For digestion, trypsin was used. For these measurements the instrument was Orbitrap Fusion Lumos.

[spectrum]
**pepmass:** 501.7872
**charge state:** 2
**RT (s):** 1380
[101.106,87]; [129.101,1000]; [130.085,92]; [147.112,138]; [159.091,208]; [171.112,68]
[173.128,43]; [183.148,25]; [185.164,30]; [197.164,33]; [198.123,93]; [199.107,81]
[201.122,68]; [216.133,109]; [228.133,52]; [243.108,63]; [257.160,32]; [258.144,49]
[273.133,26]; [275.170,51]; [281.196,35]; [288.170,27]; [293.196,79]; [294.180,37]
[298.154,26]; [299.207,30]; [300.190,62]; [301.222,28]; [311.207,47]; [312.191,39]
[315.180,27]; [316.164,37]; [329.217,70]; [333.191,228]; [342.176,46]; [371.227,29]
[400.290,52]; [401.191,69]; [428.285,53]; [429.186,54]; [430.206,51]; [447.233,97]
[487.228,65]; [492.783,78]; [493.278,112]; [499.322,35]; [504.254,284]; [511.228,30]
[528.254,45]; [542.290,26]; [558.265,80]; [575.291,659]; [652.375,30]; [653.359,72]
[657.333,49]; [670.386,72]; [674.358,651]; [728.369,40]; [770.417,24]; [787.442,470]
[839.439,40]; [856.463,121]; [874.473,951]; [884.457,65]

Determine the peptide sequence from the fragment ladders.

Neutral mass 1001.560 Da (precursor m/z 501.7872, 2+).

Stepping through the y ions from the C-terminus, beginning from water plus a proton (19.018):
y1 147.112: +128.094 = K
y2 333.191: +186.079 = W
y3 447.233: +114.042 = N
y4 504.254: +57.021 = G
y5 575.291: +71.037 = A
y6 674.358: +99.067 = V
y7 787.442: +113.084 = L/I
y8 874.473: +87.031 = S
From the end of the y ladder to the whole peptide (MH+): 128.09 = K

b ions, from the N-terminus, starting at a proton (1.007):
b2 216.133: +215.126 = maybe K + S; order not shown
b3 329.217: +113.084 = L/I
b4 428.285: +99.068 = V
b5 499.322: +71.037 = A
b7 670.386: +171.064 = maybe G + N; order not shown
b8 856.463: +186.077 = W
What remains between the final b ion and the whole peptide (MH+, less water)? 128.09 = K

For the matched peptide, KSIVAGNWK, the calculated mass is 1001.566 Da. Note that the steps do not separate L from I.

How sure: confident
Annotation: 101.106: a1; 129.101: y1-18; 130.085: y1-17; 147.112: y1; 159.091: W immonium; 171.112: VA internal; 173.128: SI-28 internal; 198.123: b2-18; 199.107: b2-17; 201.122: SI internal; 216.133: b2; 228.133: VAG internal; 243.108: AGN internal; 300.190: SIV internal; 301.222: a3; 311.207: b3-18; 312.191: b3-17; 315.180: y2-18; 316.164: y2-17; 329.217: b3; 333.191: y2; 342.176: VAGN internal; 371.227: SIVA internal; 400.290: a4; 428.285: b4; 429.186: AGNW internal; 430.206: y3-17; 447.233: y3; 487.228: y4-17; 492.783: precursor-18^2+; 493.278: precursor-17^2+; 499.322: b5; 504.254: y4; 558.265: y5-17; 575.291: y5; 652.375: b7-18; 653.359: b7-17; 657.333: y6-17; 670.386: b7; 674.358: y6; 770.417: y7-17; 787.442: y7; 839.439: b8-17; 856.463: b8; 874.473: y8